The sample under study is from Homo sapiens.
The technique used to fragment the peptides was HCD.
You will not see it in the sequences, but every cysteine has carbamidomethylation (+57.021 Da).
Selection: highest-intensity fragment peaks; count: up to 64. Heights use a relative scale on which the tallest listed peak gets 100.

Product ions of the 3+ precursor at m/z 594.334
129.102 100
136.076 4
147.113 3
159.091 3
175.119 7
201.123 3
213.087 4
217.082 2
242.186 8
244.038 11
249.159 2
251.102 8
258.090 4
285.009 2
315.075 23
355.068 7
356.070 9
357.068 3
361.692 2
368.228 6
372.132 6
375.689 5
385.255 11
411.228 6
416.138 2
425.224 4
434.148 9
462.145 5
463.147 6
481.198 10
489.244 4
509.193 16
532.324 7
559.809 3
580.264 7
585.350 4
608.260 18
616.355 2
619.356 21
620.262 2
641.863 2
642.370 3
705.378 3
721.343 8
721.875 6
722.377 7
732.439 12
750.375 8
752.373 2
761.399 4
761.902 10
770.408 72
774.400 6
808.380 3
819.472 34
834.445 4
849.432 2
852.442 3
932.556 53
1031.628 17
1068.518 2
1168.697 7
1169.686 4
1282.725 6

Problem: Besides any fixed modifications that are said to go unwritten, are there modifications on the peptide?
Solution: No reportable modification.

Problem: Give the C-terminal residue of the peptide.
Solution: R (arginine).

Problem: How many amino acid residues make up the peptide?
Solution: Length: 15 residues.

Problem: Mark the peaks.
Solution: y1 at 175.119, internal LS at 201.123, b2 at 242.186, internal PC at 258.090, y3-NH3 at 368.228, internal PCN at 372.132, b6^2+ at 375.689, y3 at 385.255, b7^2+ at 425.224, internal PCNH at 509.193, y4 at 532.324, internal PCNHV at 608.260, y5 at 619.356, y11^2+ at 641.863, internal PCNHVL at 721.343, a6 at 722.377, y6 at 732.439, b6 at 750.375, y13-H2O^2+ at 761.399, y13-NH3^2+ at 761.902, y13^2+ at 770.408, y7 at 819.472, b7 at 849.432, y8 at 932.556, y9 at 1031.628, y11 at 1282.725

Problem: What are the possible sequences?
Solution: IKPCNHVLSLSFPIR
Estimated confidence: 0.99

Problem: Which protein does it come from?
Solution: Glutamate dehydrogenase 2, mitochondrial (GLUD2, P49448), residues 109 to 123; number of other genes with the same peptide: 1.

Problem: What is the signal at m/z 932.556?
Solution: The peak at m/z 932.556 is assigned to y8, which represents the last 8 residues (LSLSFPIR), charge 1+.

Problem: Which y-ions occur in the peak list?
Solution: y1, y3, y4, y5, y6, y7, y8, y9, y11 and y13.

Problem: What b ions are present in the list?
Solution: b2, b6 and b7.